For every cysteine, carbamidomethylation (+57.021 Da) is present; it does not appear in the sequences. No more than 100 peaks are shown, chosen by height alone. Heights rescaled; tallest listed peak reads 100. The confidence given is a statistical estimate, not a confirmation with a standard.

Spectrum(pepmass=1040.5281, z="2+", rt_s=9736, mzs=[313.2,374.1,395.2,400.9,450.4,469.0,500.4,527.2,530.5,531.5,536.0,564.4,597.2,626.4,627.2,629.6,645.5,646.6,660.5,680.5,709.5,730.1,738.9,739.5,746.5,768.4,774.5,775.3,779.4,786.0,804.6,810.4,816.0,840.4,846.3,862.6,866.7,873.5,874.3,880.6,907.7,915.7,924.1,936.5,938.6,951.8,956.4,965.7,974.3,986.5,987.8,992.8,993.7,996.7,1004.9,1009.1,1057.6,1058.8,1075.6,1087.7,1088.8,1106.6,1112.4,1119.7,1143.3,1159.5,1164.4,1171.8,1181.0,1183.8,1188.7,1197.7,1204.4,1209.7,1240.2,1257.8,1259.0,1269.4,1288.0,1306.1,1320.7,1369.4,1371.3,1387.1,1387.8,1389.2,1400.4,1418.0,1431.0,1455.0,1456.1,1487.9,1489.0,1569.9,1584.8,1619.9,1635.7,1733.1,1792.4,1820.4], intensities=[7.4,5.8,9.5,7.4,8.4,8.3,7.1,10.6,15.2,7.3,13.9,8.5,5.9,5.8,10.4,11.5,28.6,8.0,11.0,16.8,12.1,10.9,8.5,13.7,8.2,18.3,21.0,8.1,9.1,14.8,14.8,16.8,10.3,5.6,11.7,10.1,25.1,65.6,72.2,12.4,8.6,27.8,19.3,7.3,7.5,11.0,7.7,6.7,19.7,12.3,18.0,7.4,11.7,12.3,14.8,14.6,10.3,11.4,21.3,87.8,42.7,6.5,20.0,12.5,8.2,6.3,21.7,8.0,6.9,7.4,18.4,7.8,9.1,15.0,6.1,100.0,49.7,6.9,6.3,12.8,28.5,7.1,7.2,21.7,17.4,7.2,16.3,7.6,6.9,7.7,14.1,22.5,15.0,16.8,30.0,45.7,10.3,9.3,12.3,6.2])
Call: MTDIMTEGITIVEDINKR via the M+1 peak
P(correct): 0.90
Next best: -
PTMs: none; Monoisotopic mass: 2078.0388 Da; Explained intensity: 36%; Backbone bonds with an ion: 10 of 17; Source protein: Syntaxin-binding protein 1 (STXBP1, P61763); Observed mass: 2079.042 Da (M+1 peak)
Labelled peaks: 530.5 -> y4; 629.6 -> y11²⁺; 645.5 -> y5; 646.6 -> y5 13C; 774.5 -> y6; 866.7 -> y15²⁺; 873.5 -> y7; 924.1 -> y16²⁺; 965.7 -> y17-H2O²⁺; 986.5 -> y8; 1075.6 -> b10-H2O; 1087.7 -> y9; 1088.8 -> y9 13C; 1183.8 -> y10-NH3; 1188.7 -> b11-H2O; 1257.8 -> y11; 1259.0 -> y11 13C; 1487.9 -> y13; 1489.0 -> y13 13C

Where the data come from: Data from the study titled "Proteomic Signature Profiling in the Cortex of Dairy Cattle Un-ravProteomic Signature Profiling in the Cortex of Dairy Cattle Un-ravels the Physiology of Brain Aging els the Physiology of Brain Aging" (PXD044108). Sampled organism(s): Bos taurus. Recorded for this sample: material: brain cortex; health: healthy; treatment: adult (7-12 years). Digestion protease: trypsin. The measurements used LTQ Orbitrap as the mass spectrometer and CID for fragmentation. The fragment scans are low resolution (about ±0.5 m/z).